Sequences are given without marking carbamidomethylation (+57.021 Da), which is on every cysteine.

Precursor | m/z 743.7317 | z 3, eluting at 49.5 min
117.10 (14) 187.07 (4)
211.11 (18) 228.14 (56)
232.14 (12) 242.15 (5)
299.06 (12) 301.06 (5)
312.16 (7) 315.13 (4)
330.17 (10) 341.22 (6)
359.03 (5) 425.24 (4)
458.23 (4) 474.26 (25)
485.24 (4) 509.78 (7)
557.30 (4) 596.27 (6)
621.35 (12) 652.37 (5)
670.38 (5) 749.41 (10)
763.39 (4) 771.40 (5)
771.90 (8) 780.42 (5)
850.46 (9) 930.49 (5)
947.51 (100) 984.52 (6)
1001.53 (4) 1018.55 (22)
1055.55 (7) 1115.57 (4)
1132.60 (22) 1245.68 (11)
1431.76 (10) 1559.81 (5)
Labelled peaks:
| m/z | ion |
|---|---|
| 749.41 | y6 |
| 850.46 | y7 +T |
| 947.51 | y8 +P |
| 474.26 | y8++ |
| 1018.55 | y9 +A |
| 509.78 | y9++ |
| 1132.60 | y10 +N |
| 1245.68 | y11 +L |
| 1431.76 | y13 +GE |
| 1559.81 | y14 +Q |
| 780.42 | y14++ |
| 1001.53 | y18++ |
| 228.14 | b2 +VQ |
| 341.22 | b3 +L |
| 557.30 | b5 +DT |
| 670.38 | b6 +I |
| 984.52 | b9 +QGE |
| 930.49 | y8-NH3 |
| 1115.57 | y10-NH3 |
| 771.40 | y14-H2O++ |
| 771.90 | y14-NH3++ |
| 211.11 | b2-NH3 |
| 652.37 | b6-H2O |
ID: VQLDTIQGELNAPTQ[Deamidated]FKGRL, very likely
Chemical formula: C98H161N27O32
Neutral mass: 2228.173 Da
Order not shown by the fragments: V1-Q2, D4-T5, G8-E9, Q15-L20

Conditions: The sample was taken from Homo sapiens. The fragmentation method was HCD.